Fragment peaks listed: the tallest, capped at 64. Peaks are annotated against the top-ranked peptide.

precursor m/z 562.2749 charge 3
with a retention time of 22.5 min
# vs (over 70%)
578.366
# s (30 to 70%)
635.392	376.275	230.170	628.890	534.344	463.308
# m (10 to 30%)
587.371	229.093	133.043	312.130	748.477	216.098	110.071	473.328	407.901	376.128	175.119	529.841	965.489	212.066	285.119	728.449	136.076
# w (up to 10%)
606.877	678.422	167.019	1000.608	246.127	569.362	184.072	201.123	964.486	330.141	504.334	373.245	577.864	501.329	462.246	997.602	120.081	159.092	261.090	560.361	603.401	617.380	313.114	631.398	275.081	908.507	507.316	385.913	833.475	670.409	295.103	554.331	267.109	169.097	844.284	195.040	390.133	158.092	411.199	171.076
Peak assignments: y1 at 376.275; y2 at 473.328; y3 at 560.361; y4 at 631.398; y5 at 728.449; b2 at 275.081; b7 at 844.284; a1 at 133.043; immonium H at 110.071; intact tag at 230.170
Shortlist:
* C(+57.02)NC(+57.02)QSHGIPASPK(+229.16): high, 90%
Modifications: carbamidomethylation on C1, carbamidomethylation on C3 and a TMT 6/10/11-plex tag on K13 | Elemental formula: C66[13C]4H114N21[15N]O22S2 | Calculated monoisotopic mass: 1683.8024 Da | Share of listed intensity explained: 19% | Backbone bonds with an ion: 7 of 12 | Measured neutral mass: 1683.803 Da | Residues whose order the peaks leave open: C1-N2, C3-G7

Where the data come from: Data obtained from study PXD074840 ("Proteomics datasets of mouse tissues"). The sample originates from Mus musculus. Experimental condition: strain: C57BL/6N; sex: male and female mixed in TMT set. Digestion enzyme: trypsin. Spectra were recorded on Orbitrap Exploris 240 using HCD fragmentation.